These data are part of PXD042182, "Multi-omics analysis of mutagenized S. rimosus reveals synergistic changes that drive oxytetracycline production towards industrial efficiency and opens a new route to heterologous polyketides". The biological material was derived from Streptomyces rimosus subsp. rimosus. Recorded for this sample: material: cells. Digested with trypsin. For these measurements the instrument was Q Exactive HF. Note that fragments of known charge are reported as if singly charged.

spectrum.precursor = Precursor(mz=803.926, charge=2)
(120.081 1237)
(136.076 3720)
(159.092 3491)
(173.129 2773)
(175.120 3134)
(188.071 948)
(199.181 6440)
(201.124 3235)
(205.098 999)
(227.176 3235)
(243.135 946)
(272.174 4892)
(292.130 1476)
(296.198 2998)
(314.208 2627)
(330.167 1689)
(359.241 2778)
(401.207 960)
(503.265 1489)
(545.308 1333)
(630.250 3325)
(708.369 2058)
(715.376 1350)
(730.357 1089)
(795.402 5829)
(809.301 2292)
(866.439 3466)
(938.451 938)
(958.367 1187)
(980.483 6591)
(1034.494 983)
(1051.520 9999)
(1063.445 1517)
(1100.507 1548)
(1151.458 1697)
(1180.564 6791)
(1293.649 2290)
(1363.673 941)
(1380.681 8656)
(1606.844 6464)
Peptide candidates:
* LISLEANASYADIAR | 0.99
Modifications: none; Molecular formula: C70H115N19O24; Theoretical neutral mass: 1605.8362 Da; Share of listed intensity explained: 75%; Precursor neutral mass: 1605.837 Da
Assigned peaks:
* 1051.520 = y10
* 1380.681 = y13
* 1180.564 = y11
* 980.483 = y9
* 1606.844 = parent
* 199.181 = a2
* 795.402 = y7
* 136.076 = imm. Y
* 866.439 = y8
* 201.124 = internal IS
* 227.176 = b2
* 175.120 = y1
* 296.198 = b3-H2O
* 359.241 = y3
* 173.129 = internal IS-CO
* 314.208 = b3
* 1293.649 = y12
* 708.369 = y6
* 330.167 = internal SLE
* 545.308 = y5
* 1034.494 = y10-NH3
* 401.207 = internal SLEA
* 243.135 = internal LE